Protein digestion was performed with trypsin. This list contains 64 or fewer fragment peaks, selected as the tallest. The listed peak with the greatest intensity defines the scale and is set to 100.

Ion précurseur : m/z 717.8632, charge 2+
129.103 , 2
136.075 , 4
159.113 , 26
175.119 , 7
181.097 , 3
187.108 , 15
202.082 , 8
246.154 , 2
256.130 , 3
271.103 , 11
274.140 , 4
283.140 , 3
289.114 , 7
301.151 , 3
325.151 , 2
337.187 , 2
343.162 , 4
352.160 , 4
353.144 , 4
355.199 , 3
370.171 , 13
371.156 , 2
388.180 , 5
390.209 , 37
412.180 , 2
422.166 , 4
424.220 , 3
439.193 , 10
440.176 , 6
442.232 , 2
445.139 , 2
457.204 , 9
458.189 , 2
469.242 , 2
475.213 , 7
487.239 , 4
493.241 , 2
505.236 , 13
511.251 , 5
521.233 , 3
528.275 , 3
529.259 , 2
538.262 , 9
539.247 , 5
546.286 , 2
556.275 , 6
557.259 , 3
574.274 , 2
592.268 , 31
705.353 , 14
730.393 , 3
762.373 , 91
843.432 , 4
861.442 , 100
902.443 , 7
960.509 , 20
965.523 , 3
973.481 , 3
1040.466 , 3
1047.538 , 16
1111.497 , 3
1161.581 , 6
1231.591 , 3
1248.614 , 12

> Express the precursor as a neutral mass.
(m/z − 1.00728) × 2 = 1433.712 Da.

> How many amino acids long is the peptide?
15 residues.

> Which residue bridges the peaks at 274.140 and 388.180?
Peak-to-peak difference 114.040; matches asparagine (N), residue mass 114.043.

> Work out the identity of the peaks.
  175.119 y1
  246.154 y2
  390.209 y4
  505.236 y5
  592.268 y6
  705.353 y7
  762.373 y8
  861.442 y9
  960.509 y10
  1047.538 y11
  1161.581 y12
  1248.614 y13
  187.108 b2
  274.140 b3
  388.180 b4
  475.213 b5
  843.432 y9-H2O
  1231.591 y13-NH3
  256.130 b3-H2O
  370.171 b4-H2O
  371.156 b4-NH3
  457.204 b5-H2O
  458.189 b5-NH3
  556.275 b6-H2O
  557.259 b6-NH3
  159.113 a2
  202.082 int. SN
  271.103 int. SNS-H2O
  283.140 int. VSN-H2O
  289.114 int. SNS
  301.151 int. VSN

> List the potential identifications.
SVSNSVVGLSN[Deamidated]GSAR (high)

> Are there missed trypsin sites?
The peptide contains none.

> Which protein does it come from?
Mannosyl-oligosaccharide glucosidase (SMACR_02453, A0A8S8ZVH8), residues 987 to 1001.

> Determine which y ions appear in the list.
y1, y2, y4, y5, y6, y7, y8, y9, y10, y11, y12 and y13.